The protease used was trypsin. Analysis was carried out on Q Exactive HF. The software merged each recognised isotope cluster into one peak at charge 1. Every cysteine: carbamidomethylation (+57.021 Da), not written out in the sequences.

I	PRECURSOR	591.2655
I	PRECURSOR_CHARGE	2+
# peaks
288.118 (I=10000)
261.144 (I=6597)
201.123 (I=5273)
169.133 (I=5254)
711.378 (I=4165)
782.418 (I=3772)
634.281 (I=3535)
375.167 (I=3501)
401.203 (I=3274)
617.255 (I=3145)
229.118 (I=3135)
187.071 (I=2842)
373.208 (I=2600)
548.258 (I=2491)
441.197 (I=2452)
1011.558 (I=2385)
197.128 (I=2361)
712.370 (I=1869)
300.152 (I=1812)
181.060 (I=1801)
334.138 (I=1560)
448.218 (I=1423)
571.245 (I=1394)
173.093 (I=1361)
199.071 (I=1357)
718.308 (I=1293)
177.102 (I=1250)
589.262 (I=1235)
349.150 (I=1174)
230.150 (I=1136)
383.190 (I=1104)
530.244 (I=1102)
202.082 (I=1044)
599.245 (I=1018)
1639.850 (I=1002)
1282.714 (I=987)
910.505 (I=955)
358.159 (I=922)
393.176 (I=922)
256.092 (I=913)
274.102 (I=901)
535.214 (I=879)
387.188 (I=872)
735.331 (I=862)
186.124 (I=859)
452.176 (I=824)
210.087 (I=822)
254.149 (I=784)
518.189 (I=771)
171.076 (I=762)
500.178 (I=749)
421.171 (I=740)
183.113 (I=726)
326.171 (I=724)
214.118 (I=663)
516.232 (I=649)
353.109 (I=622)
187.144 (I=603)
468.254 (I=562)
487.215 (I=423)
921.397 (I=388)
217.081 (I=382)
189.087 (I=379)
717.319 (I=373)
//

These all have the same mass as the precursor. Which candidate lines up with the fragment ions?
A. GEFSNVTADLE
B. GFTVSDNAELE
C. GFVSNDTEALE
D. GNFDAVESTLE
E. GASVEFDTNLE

Answer: A
Matched b and y ions: 9 for A, 2 for B, 2 for C, 2 for D and 2 for E.

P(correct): 90%
Fragment matches: b2 = 187.071, y2 = 261.144, internal-TAD = 288.118, b3 = 334.138, internal-FSN = 349.150, y3-H2O = 358.159, internal-VTAD = 387.188, a4 = 393.176, internal-TADL = 401.203, b4 = 421.171, internal-FSNV = 448.218, b5-NH3 = 518.189, y5-H2O = 530.244, b5 = 535.214, y5 = 548.258, b6-NH3 = 617.255, b6 = 634.281, b7-H2O = 717.319, b7-NH3 = 718.308, b7 = 735.331, b9 = 921.397